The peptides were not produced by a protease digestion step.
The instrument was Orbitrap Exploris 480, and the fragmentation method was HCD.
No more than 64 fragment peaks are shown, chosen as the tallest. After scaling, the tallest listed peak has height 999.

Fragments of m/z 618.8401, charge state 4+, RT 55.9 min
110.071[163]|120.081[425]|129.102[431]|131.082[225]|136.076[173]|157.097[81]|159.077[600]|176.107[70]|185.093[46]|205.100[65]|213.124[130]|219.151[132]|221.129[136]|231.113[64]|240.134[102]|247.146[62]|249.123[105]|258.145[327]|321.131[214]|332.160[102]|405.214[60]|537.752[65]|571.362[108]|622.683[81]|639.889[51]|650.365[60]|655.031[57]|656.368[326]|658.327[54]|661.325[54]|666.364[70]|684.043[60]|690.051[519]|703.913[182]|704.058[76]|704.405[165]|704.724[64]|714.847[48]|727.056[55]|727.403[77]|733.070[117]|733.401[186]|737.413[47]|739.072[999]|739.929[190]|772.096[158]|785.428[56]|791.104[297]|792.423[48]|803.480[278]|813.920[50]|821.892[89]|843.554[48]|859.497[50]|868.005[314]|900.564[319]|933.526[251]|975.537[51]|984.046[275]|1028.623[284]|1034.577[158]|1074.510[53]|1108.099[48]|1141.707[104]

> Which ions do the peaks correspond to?
900.564: y9
1028.623: y10 +Q
1141.707: y11 +L
571.362: y11++
639.889: y12++ +H
703.913: y14++ +GA
803.480: y16++ +KA
868.005: y17++ +E
933.526: y18++ +M
622.683: y18+++
984.046: y19++ +T
656.368: y19+++
1034.577: y20++ +T
690.051: y20+++
1108.099: y21++ +F
739.072: y21+++
772.096: y22+++ +V
791.104: y23+++ +G
159.077: b2 +TG
258.145: b3 +V
405.214: b4 +F
859.497: y17-NH3++
975.537: y19-NH3++
240.134: b3-H2O
131.082: a2
129.102: internal GV-CO
157.097: internal GV
219.151: internal VF-CO
221.129: internal FT-CO
231.113: internal FT-H2O
247.146: internal VF
249.123: internal FT
110.071: imm. H
120.081: imm. F

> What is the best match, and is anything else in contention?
{"TGVFTTMEKAGAHLQGGAKRVIIS": "99%"}

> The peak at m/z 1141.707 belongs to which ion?
m/z 1141.707 corresponds to y11, i.e. the last 11 residues (LQGGAKRVIIS), charge 1+.

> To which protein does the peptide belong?
Glyceraldehyde-3-phosphate dehydrogenase (GAPDH, P04406, Homo sapiens), residues 99 to 122.

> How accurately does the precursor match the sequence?
-0.2 ppm, based on a calculated m/z of 618.8402.

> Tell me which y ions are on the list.
y9, y10, y11, y12, y14, y16, y17, y18, y19, y20, y21, y22 and y23.